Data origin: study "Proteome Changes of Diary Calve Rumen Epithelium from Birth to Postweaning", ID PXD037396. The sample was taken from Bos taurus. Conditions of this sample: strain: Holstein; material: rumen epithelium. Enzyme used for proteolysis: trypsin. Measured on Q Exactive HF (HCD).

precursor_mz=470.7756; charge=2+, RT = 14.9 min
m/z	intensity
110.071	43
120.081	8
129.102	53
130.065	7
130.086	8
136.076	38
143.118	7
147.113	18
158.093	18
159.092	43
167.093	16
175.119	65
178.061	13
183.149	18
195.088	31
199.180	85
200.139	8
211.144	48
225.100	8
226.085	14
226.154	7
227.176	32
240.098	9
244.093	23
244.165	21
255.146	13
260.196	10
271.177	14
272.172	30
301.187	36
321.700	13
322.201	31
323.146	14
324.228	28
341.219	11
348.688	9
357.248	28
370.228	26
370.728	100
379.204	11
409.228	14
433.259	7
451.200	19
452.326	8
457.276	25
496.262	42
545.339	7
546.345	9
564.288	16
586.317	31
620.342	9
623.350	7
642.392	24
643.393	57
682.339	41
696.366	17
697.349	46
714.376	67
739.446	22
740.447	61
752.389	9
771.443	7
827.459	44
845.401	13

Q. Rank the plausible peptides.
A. ILQEGVGPK
Estimated probability: 99%

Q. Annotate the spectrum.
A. y1-H2O at 129.102, y1-NH3 at 130.086, y1 at 147.113, a2 at 199.180, y2-H2O at 226.154, b2 at 227.176, y2 at 244.165, y3 at 301.187, y7-H2O^2+ at 348.688, y5 at 457.276, y6 at 586.317, y7-H2O at 696.366, y7-NH3 at 697.349, y7 at 714.376, y8 at 827.459

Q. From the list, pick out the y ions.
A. y1, y2, y3, y5, y6, y7 and y8.

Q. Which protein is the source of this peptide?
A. Trifunctional enzyme subunit alpha, mitochondrial (O62828), residues 571 to 579; number of other genes with the same peptide: 2.